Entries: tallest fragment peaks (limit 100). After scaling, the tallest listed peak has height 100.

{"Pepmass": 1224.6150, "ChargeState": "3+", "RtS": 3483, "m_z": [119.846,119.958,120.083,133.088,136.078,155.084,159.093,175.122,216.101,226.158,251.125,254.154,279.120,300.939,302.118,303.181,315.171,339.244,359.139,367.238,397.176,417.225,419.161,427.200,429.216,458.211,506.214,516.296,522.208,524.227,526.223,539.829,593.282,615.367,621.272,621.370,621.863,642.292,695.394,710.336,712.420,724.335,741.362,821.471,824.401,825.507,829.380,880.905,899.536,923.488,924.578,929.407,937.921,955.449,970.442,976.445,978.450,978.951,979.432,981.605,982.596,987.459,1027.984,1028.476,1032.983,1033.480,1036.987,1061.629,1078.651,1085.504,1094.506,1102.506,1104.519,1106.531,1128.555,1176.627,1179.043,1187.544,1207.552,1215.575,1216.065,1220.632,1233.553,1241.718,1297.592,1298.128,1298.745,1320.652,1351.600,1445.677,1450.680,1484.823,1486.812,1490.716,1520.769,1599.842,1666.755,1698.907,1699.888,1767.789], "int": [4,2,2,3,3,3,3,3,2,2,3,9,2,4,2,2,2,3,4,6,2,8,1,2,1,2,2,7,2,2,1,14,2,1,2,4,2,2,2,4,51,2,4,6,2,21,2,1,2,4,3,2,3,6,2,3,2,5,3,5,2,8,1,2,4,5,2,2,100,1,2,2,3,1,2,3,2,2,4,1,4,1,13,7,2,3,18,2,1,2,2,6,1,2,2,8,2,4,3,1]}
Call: MFSSAPAHFGAEPNTNTNVVDWGYPGVLPVVNQR [near certain]
Modified residues: none
Molecular formula: C165H243N45O49S
Precursor mass error: +16.5 ppm
Intensity explained: 80%
Bond coverage: 25 of 33
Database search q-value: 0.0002
Species: Carnobacterium maltaromaticum
Order not fixed by the main ion series: M1-F2, S3-A5, A7-H8, P13-T17
Annotated peaks: imm(F) at 120.083, imm(Y) at 136.078, int. PG at 155.084, imm(W) at 159.093, y1 at 175.122, int. NT at 216.101, a2 at 251.125, int. PGV at 254.154, b2 at 279.120, int. DW at 302.118, y2 at 303.181, int. TNV at 315.171, int. DWG at 359.139, int. PGVL at 367.238, y3 at 417.225, int. PNTN at 427.200, int. NTNV at 429.216, int. VDWG at 458.211, b5-H2O at 506.214, y4 at 516.296, int. DWGY at 522.208, b5 at 524.227, y10^2 at 539.829, a6 at 593.282, y5 at 615.367, b6 at 621.272, y11^2 at 621.370, int. PNTNTN at 642.292, y6-NH3 at 695.394, y6 at 712.420, y7 at 825.507, b8 at 829.380, b17^2 at 880.905, y8 at 924.578, b18-NH3^2 at 929.407, b18^2 at 937.921, b9 at 976.445, b19-H2O^2 at 978.450, b19-NH3^2 at 978.951, y9 at 981.605, b19^2 at 987.459, b20-H2O^2 at 1027.984, b20-NH3^2 at 1028.476, b10 at 1033.480, b20^2 at 1036.987, y10-NH3 at 1061.629, y10 at 1078.651, b21-H2O^2 at 1085.504, b21^2 at 1094.506, b11 at 1104.519, b22-NH3^2 at 1179.043, b22^2 at 1187.544, b23-NH3^2 at 1207.552, b23^2 at 1216.065, b12 at 1233.553, y11 at 1241.718, b24^2 at 1297.592, y12 at 1298.745, y13 at 1484.823, y14 at 1599.842, y15 at 1698.907

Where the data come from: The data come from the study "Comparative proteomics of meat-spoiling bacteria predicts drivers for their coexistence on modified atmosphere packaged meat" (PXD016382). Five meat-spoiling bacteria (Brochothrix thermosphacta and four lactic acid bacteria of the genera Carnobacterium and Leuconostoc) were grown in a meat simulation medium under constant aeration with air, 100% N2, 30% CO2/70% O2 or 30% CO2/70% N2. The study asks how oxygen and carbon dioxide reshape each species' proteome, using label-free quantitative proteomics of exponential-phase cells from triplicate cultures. Sample details: material: bacterial cells; medium: meat simulation medium; time: exponential growth phase. The protease here was trypsin. Instrument: Q Exactive HF-X; fragmentation: HCD.